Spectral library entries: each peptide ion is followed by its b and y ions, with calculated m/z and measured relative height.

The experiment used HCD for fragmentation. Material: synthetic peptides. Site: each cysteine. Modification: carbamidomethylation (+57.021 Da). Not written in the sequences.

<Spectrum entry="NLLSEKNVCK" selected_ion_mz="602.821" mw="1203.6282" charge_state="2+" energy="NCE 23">
<mz>147.1128 228.1343 307.1435 341.2183 489.2579 520.2548 545.7999 648.3497 777.3923 864.4244 898.4993 977.5084 1058.5299</mz>
<intensity>9 55 18 45 82 9 9 18 18 100 18 82 18</intensity>
<assignment>"y1" "b2" "y2" "b3" "y8²⁺" "y4" "y9²⁺" "y5" "y6" "y7" "b8" "y8" "b9"</assignment>
</Spectrum>

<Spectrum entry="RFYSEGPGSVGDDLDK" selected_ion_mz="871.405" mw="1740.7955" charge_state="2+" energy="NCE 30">
<mz>147.1128 262.1397 304.1768 375.2238 467.2401 490.2508 554.2722 605.2777 662.2991 683.3148 740.3362 761.3676 837.3890 848.3996 894.4105 981.4424 1002.4738 1059.4952 1080.5109 1137.5323 1252.5593 1275.5699 1367.5862 1438.6333 1480.6703 1595.6973</mz>
<intensity>69 94 4 56 15 65 11 13 65 55 32 20 4 11 23 42 15 39 55 17 56 5 100 5 32 56</intensity>
<assignment>"y1" "y2" "b2" "y3" "b3" "y4" "b4" "y5" "y6" "b5" "b6" "y7" "b7" "y8" "b8" "b9" "y10" "y11" "b10" "b11" "b12" "y13" "b13" "y14" "b14" "b15"</assignment>
</Spectrum>

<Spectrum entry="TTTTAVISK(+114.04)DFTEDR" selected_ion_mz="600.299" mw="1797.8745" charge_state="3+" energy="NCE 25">
<mz>203.1026 290.1459 405.1980 419.1885 476.2351 512.7383 520.2361 556.2543 575.3035 612.7964 662.3306 667.3046 697.8492 748.3730 782.3315 798.8969 849.4207 1024.4694 1111.5015 1224.5854 1323.6539 1394.6910</mz>
<intensity>46 8 1 9 4 13 26 39 5 41 27 24 32 35 39 100 11 10 35 22 2 2</intensity>
<assignment>"b2" "y2" "b4" "y3" "b5" "y7²⁺" "y4" "y8²⁺" "b6" "y9²⁺" "y10²⁺" "y5" "y11²⁺" "y12²⁺" "y6" "y13²⁺" "y14²⁺" "y7" "y8" "y9" "y10" "y11"</assignment>
</Spectrum>

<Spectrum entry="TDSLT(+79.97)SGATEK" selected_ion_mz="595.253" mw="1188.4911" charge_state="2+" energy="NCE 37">
<mz>147.1128 217.0819 276.1554 304.1139 377.2031 448.2402 505.2617 592.2937</mz>
<intensity>48 100 18 44 32 20 41 70</intensity>
<assignment>"y1" "b2" "y2" "b3" "y3" "y4" "y5" "y6"</assignment>
</Spectrum>

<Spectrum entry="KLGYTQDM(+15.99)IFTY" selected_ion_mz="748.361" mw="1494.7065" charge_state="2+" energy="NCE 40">
<mz>182.0812 242.1863 283.1288 299.2078 403.7058 430.1973 462.2711 477.2235 563.3188 691.3774 806.4043 953.4397 1066.5238</mz>
<intensity>100 13 83 6 12 2 15 3 13 14 64 32 11</intensity>
<assignment>"y1" "b2" "y2" "b3" "b7²⁺" "y3" "b4" "b8²⁺" "b5" "b6" "b7" "b8" "b9"</assignment>
</Spectrum>

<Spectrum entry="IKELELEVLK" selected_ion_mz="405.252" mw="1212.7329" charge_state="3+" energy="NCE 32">
<mz>147.1128 242.1863 260.1969 307.1814 359.2653 371.2289 484.3130 488.3079 550.8317 601.3920 613.3555 726.4396 730.4345 843.5186 954.5506 972.5612</mz>
<intensity>82 30 100 3 51 24 12 55 8 30 28 3 7 7 5 6</intensity>
<assignment>"y1" "b2" "y2" "b5²⁺" "y3" "b3" "b4" "y4" "y9²⁺" "y5" "b5" "b6" "y6" "y7" "b8" "y8"</assignment>
</Spectrum>

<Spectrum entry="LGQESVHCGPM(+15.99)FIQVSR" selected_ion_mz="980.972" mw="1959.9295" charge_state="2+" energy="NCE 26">
<mz>175.1190 262.1510 361.2194 489.2780 602.3621 614.3144 674.3185 723.8527 751.3734 767.3687 831.8900 895.9193 911.4040 924.4300 968.4254 993.5186 1050.5400 1210.5707 1347.6296 1472.6661 1699.7931</mz>
<intensity>15 15 12 27 12 8 69 12 65 42 27 12 69 38 23 12 88 88 100 12 8</intensity>
<assignment>"y1" "y2" "y3" "y4" "y5" "b6" "y11²⁺" "y12²⁺" "b7" "y13²⁺" "y14²⁺" "y15²⁺" "b8" "y16²⁺" "b9" "y8" "y9" "y10" "y11" "b13" "b15"</assignment>
</Spectrum>

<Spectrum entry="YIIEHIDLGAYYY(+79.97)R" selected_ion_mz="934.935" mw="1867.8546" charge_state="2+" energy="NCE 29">
<mz>175.1190 277.1547 390.2387 656.3402 675.7975 740.3188 769.4243 796.8609 815.3124 872.3339 884.4512 985.4179 997.5353 1100.4448 1213.5289 1350.5878 1479.6304</mz>
<intensity>18 50 7 46 63 22 36 49 8 64 25 56 9 100 58 50 8</intensity>
<assignment>"y1" "b2" "b3" "b5" "y10²⁺" "y11²⁺" "b6" "y12²⁺" "y5" "y6" "b7" "y7" "b8" "y8" "y9" "y10" "y11"</assignment>
</Spectrum>

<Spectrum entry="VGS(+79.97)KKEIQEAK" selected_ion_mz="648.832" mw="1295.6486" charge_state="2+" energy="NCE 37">
<mz>147.1128 157.0972 218.1499 324.0955 347.1925 423.2400 475.2511 487.2875 588.3351 717.3777 845.4727 973.5677</mz>
<intensity>71 13 100 5 23 10 23 25 33 70 98 19</intensity>
<assignment>"y1" "b2" "y2" "b3" "y3" "y7²⁺" "y4" "y8²⁺" "y5" "y6" "y7" "y8"</assignment>
</Spectrum>

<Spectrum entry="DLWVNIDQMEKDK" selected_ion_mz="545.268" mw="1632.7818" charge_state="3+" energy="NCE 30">
<mz>147.1128 229.1183 262.1397 389.6918 390.2347 415.1976 447.2053 503.7473 519.2773 560.7688 610.3030 650.3178 686.8319 703.3427 778.3763 893.4033 1006.4874 1120.5303 1219.5988</mz>
<intensity>25 31 12 2 13 14 6 11 9 69 96 12 3 100 16 54 29 62 10</intensity>
<assignment>"y1" "b2" "y2" "y6²⁺" "y3" "b3" "y7²⁺" "y8²⁺" "y4" "y9²⁺" "y10²⁺" "y5" "b11²⁺" "y11²⁺" "y6" "y7" "y8" "y9" "y10"</assignment>
</Spectrum>

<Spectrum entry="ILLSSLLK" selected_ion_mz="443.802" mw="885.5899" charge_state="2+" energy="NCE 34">
<mz>147.1128 227.1754 260.1969 340.2595 373.2809 427.2915 460.3130 514.3235 547.3450 627.4076 660.4291 773.5131</mz>
<intensity>10 31 19 1 5 1 10 8 33 2 100 42</intensity>
<assignment>"y1" "b2" "y2" "b3" "y3" "b4" "y4" "b5" "y5" "b6" "y6" "y7"</assignment>
</Spectrum>